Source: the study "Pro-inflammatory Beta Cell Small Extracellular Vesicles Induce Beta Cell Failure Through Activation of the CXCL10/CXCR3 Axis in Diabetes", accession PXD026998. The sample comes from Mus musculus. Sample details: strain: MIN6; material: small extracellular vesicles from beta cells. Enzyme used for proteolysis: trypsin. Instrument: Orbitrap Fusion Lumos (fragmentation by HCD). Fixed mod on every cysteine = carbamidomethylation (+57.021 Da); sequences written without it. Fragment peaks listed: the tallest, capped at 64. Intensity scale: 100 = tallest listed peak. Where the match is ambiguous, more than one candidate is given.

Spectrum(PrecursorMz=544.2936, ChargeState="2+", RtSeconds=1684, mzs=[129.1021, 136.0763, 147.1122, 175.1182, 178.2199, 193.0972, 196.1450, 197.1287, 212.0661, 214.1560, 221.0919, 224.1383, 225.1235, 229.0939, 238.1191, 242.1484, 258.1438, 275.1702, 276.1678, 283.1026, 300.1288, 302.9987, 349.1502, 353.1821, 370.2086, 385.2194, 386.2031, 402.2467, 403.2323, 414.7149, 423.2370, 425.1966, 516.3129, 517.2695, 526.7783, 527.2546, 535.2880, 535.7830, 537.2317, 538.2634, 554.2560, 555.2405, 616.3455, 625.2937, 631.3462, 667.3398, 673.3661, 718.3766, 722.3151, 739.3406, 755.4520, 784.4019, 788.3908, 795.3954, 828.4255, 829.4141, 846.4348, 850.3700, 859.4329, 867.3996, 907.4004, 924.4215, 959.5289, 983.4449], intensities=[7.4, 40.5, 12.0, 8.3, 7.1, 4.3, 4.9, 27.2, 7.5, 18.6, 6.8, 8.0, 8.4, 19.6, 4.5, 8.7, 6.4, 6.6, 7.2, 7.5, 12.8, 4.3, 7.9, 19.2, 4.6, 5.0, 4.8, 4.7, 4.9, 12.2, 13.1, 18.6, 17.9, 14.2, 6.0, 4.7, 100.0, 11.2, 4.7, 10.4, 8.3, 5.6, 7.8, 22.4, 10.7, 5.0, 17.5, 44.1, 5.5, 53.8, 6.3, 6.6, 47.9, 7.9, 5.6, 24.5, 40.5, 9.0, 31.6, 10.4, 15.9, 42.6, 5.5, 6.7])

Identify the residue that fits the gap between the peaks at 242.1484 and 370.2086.
For a gap of 128.0602, the match is glutamine (Q), with residue mass 128.0586.

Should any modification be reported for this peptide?
No modifications to list.

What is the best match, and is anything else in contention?
QLQSDLQQK 99%

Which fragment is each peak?
129.1021 -> y(1)-H2O, 147.1122 -> y(1), 214.1560 -> a(2), 224.1383 -> b(2)-H2O, 225.1235 -> b(2)-NH3, 242.1484 -> b(2), 258.1438 -> y(2)-NH3, 275.1702 -> y(2), 353.1821 -> b(3)-NH3, 370.2086 -> b(3), 385.2194 -> y(3)-H2O, 386.2031 -> y(3)-NH3, 403.2323 -> y(3), 414.7149 -> y(7)-H2O++, 516.3129 -> y(4), 535.2880 -> p-H2O++, 535.7830 -> p-NH3++, 554.2560 -> b(5)-H2O, 555.2405 -> b(5)-NH3, 631.3462 -> y(5), 667.3398 -> b(6)-H2O, 718.3766 -> y(6), 795.3954 -> b(7)-H2O, 828.4255 -> y(7)-H2O, 829.4141 -> y(7)-NH3, 846.4348 -> y(7), 959.5289 -> y(8)
Probably mixed in: YGQNSDFTR, 2+, precursor 544.24. Ions: 175.1182 -> y(1), 221.0919 -> b(2), 276.1678 -> y(2), 349.1502 -> b(3), 423.2370 -> y(3), 538.2634 -> y(4), 625.2937 -> y(5), 739.3406 -> y(6), 867.3996 -> y(7), 924.4215 -> y(8)